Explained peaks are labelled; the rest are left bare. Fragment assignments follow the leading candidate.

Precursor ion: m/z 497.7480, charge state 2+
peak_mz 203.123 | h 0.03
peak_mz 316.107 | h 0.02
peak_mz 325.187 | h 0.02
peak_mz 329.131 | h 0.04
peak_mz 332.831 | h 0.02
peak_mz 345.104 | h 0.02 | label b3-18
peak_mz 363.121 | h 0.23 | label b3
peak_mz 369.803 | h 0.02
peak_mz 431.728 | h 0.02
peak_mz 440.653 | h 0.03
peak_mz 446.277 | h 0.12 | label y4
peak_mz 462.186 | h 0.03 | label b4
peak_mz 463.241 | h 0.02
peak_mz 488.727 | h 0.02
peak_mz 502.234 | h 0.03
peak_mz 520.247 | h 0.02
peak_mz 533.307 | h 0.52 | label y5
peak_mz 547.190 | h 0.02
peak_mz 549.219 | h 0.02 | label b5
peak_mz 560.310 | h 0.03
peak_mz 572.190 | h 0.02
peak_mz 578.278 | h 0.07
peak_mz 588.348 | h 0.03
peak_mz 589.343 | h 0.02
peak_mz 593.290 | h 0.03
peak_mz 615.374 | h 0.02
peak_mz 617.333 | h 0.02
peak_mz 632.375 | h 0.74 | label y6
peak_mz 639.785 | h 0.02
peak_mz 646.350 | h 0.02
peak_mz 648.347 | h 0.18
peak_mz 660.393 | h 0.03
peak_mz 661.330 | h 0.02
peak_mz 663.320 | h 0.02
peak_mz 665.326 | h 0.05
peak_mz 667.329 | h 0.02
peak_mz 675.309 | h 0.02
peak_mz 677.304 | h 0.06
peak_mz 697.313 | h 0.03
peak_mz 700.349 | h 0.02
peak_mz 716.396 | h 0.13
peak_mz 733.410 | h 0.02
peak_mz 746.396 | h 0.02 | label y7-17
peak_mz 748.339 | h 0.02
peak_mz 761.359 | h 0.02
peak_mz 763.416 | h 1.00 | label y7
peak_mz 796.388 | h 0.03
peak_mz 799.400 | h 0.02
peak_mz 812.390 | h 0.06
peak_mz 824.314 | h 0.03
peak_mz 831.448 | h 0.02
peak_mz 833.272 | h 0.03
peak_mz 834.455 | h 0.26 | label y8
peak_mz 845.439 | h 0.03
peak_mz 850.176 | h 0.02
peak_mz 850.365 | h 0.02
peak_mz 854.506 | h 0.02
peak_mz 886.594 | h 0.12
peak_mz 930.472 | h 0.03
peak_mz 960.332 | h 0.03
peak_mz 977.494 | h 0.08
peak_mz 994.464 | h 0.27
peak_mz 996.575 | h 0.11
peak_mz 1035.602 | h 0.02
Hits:
* C[Carbamidomethyl]AMVSGTIR	very high, 99%
Modifications: carbamidomethylation on C1; Formula: C39H71N13O13S2; Theoretical neutral mass: 993.4736 Da; Intensity explained: 58%; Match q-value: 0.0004; Protein: Elongin-C (AM587_10006653, W2IR84); Taxon: Phytophthora nicotianae; Precursor neutral mass: 993.481 Da

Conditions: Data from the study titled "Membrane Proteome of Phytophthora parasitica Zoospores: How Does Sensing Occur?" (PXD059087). Species of origin: Phytophthora nicotianae. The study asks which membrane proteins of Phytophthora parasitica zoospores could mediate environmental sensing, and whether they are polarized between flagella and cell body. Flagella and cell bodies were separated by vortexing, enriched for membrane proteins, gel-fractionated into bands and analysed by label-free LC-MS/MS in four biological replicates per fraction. The digest was prepared with trypsin. What were the spectra measured on? timsTOF Pro.